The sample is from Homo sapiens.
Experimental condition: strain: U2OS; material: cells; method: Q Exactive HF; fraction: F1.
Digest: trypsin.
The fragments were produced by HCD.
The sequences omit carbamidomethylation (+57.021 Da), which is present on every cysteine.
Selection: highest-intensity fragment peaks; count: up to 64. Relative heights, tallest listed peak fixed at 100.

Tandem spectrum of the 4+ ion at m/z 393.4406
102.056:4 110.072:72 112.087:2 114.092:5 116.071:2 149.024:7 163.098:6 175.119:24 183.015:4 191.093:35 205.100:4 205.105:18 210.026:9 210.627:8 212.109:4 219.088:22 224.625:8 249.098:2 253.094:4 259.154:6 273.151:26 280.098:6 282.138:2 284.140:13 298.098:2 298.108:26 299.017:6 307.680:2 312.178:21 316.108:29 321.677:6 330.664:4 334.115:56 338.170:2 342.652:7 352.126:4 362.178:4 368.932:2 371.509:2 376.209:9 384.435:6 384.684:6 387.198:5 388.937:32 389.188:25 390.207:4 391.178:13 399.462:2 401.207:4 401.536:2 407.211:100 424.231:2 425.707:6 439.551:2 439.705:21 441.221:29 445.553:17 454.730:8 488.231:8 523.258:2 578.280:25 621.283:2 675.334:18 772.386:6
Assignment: [Acetyl]-GHDHRGPPPHEHR
ID confidence: 0.99
Close rivals: none found
Backbone bonds with an ion: 8 of 12
Protein: Serine/threonine-protein phosphatase 1 regulatory subunit 10 (PPP1R10, Q96QC0)
Location: 869-881
Observed mass: 1569.733 Da
Residues the ladder does not order: G1-H2, H4-P7
Fragment assignments:
102.056: immonium E
110.072: immonium H
112.087: immonium R-NH3
175.119: y1
212.109: y3-H2O^2
219.088: b2-H2O
253.094: internal HD
312.178: y2
334.115: b3-H2O
338.170: y5^2
342.652: b6-H2O^2
352.126: b3
388.937: parent-H2O^4
389.188: parent-NH3^4
391.178: b7-H2O^2
407.211: y10^3
439.705: b8-H2O^2
441.221: y3
445.553: y11^3
454.730: y8-H2O^2
488.231: b9-H2O^2
578.280: y4
621.283: b11-H2O^2
675.334: y5
772.386: y6